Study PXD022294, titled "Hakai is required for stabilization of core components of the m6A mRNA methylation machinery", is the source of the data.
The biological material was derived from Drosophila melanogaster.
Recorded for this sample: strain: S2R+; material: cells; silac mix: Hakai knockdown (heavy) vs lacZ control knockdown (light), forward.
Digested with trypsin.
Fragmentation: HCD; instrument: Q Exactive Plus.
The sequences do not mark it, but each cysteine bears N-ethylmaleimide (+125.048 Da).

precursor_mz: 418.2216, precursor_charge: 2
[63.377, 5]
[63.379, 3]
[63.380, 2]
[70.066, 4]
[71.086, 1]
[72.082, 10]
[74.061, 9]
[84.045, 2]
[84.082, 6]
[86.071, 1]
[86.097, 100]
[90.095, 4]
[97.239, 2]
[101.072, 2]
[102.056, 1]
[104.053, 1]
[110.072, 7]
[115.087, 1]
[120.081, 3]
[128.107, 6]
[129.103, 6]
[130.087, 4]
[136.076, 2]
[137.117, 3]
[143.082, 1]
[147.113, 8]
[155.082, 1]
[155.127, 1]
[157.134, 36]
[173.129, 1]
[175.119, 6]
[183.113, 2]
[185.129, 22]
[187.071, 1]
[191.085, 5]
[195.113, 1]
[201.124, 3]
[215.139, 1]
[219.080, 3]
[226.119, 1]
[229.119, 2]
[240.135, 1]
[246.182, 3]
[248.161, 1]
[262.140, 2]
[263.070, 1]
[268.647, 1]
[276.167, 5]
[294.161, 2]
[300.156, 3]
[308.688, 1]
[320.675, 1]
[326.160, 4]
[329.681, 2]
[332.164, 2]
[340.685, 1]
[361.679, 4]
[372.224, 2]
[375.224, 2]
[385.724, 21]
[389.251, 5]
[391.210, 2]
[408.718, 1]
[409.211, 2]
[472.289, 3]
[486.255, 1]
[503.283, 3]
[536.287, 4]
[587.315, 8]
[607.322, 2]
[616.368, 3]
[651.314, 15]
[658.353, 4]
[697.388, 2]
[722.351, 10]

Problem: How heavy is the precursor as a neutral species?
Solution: 834.429 Da, from (m/z − 1.00728) × 2.

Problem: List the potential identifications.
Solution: {"LADM[+15.9949]LTR": "99%"}

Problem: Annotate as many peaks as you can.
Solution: [(74.061, "T immonium"), (86.097, "L/I immonium"), (104.053, "M immonium"), (157.134, "a2"), (175.119, "y1"), (185.129, "b2"), (187.071, "internal AD"), (215.139, "internal LT"), (263.070, "internal DM[+15.9949]"), (268.647, "y4^2+"), (276.167, "y2"), (294.161, "y5-CH4SO^2+"), (300.156, "b3"), (326.160, "y5^2+"), (329.681, "y6-CH4SO^2+"), (361.679, "y6^2+"), (372.224, "y3-NH3"), (389.251, "y3"), (472.289, "y4-CH4SO"), (536.287, "y4"), (587.315, "y5-CH4SO"), (651.314, "y5"), (658.353, "y6-CH4SO"), (722.351, "y6")]

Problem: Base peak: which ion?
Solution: m/z: 86.097 | Ion: L/I immonium | Description: the immonium ion of leucine or isoleucine

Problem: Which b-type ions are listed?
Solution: b2 and b3.

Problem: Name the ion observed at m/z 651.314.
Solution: The ion observed at m/z 651.314 is y5. It represents the last 5 residues (DMLTR), charge 1+.